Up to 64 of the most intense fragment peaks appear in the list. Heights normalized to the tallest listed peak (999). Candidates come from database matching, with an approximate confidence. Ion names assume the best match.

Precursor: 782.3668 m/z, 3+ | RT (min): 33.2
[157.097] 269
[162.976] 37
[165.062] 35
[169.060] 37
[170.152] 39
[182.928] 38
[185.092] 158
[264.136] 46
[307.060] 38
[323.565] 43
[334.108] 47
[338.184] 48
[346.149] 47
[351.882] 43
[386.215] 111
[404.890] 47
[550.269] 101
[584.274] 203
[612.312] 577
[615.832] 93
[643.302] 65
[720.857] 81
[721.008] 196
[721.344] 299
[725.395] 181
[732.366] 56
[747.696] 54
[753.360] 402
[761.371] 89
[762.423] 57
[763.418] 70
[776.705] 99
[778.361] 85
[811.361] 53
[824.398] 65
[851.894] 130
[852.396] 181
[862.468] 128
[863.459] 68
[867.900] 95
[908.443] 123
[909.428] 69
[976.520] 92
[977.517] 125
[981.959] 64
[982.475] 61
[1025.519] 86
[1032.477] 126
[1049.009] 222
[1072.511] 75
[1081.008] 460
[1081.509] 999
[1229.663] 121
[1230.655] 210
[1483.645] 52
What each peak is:
  157.097 a2
  185.092 b2
  264.136 b3-H2O
  386.215 y3
  612.312 y5
  720.857 y12 2+
  721.008 y18 3+
  721.344 y18 3+ 13C
  725.395 y6
  753.360 y19 3+
  778.361 y13 2+
  851.894 y14 2+
  852.396 y14 2+ 13C
  908.443 y15 2+
  981.959 y16 2+
  1025.519 y8
  1032.477 y17 2+
  1049.009 y18-CH4SO 2+
  1081.008 y18 2+
  1081.509 y18 2+ 13C
  1483.645 b13
Leading candidate: SPPTM[Oxidation]IFDSNDVYHLPEPNR [99%]
Modifications: oxidation on M5
Elemental formula: C103H153N27O34S
Mass error: -0.4 ppm
Intensity explained: 66%
Backbone bonds with an ion: 13 of 19
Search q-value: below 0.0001
Precursor neutral mass: 2344.079 Da
Order taken from the database: S9-V12, P16-E17, P18-R20

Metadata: Sample: Ferrimicrobium acidiphilum DSM 19497. Experimental condition: strain: DSM 19497; material: cells. Digestion enzyme: trypsin. Note that the data were acquired on Orbitrap Fusion with HCD fragmentation.